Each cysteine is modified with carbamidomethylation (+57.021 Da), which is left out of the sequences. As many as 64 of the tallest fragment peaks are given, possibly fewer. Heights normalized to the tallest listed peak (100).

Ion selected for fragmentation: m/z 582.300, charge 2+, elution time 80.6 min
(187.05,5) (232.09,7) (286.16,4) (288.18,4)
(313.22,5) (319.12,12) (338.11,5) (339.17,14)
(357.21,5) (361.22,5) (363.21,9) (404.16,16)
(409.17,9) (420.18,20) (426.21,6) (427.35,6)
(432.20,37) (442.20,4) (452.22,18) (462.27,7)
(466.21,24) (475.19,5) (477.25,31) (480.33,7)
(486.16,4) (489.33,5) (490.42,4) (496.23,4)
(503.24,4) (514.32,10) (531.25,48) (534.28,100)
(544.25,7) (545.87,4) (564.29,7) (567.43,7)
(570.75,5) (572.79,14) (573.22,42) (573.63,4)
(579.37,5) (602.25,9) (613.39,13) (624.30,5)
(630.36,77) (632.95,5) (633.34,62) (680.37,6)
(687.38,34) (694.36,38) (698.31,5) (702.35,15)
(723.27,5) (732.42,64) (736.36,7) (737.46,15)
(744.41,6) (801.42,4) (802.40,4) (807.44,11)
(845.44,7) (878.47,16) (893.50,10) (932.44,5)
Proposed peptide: GFNIVVGGGMGR (99%)
Modified residues: none; Explained intensity: 65%; Backbone bonds with an ion: 9 of 11; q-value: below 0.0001; Source protein: Assimilatory sulfite reductase (ferredoxin) (AB1Y20_008650, A0AB34IV53); Precursor neutral mass: 1162.585 Da; Residues whose order the peaks leave open: G1-F2, G11-R12
Assignments: y6 (534.28) | b6 (630.36) | y8 (732.42) | y7 (633.34) | b5 (531.25) | precursor-H2O++ (573.22) | b4 (432.20) | b7 (687.38) | y5 (477.25) | y4 (420.18) | a4 (404.16) | b6-NH3 (613.39) | b3 (319.12) | b5-NH3 (514.32) | y3 (363.21) | y9 (845.44) | y2 (232.09) | y10++ (480.33) | b8 (744.41) | b10 (932.44) | b2-H2O (187.05) | b9 (801.42) | a5 (503.24)

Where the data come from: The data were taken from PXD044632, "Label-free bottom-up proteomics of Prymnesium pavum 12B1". The sample was prepared from Prymnesium parvum. Sample conditions: strain: 12B1; material: lyophilized cell pellet; extract: tryptic peptides (urea/SDS lysate). The protease here was trypsin. MS/MS on Orbitrap Fusion, fragmentation by CID. Fragments were measured at unit resolution, so match them within 0.5 m/z.